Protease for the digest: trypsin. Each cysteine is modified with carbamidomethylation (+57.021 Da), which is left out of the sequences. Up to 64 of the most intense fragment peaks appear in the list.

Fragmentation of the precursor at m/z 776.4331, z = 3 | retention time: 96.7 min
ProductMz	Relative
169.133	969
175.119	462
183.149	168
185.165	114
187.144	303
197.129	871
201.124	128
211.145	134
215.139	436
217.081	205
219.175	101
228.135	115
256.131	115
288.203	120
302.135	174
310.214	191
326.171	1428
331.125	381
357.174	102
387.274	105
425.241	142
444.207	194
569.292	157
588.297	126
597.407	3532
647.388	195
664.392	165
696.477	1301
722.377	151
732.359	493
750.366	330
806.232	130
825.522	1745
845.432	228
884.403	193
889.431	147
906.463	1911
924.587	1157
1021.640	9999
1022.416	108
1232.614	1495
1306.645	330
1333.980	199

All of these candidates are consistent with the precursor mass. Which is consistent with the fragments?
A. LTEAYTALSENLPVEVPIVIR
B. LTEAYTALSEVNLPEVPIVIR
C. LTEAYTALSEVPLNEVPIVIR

It's A: LTEAYTALSENLPVEVPIVIR. Compare the matched b and y ions: 11 for A, 8 for B and 8 for C.

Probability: 99%
Ions assigned: 175.119 y1; 288.203 y2; 387.274 y3; 597.407 y5; 696.477 y6; 825.522 y7; 924.587 y8; 1021.640 y9; 215.139 b2; 750.366 b7; 1306.645 b12; 197.129 b2-H2O; 326.171 b3-H2O; 732.359 b7-H2O; 845.432 b8-H2O; 187.144 a2; 722.377 a7; 183.149 int(LP-CO); 201.124 int(LS); 211.145 int(LP); 217.081 int(SE); 228.135 int(NL); 302.135 int(TEA); 310.214 int(LPV); 331.125 int(SEN); 357.174 int(ENL); 425.241 int(PVEV); 444.207 int(LSEN)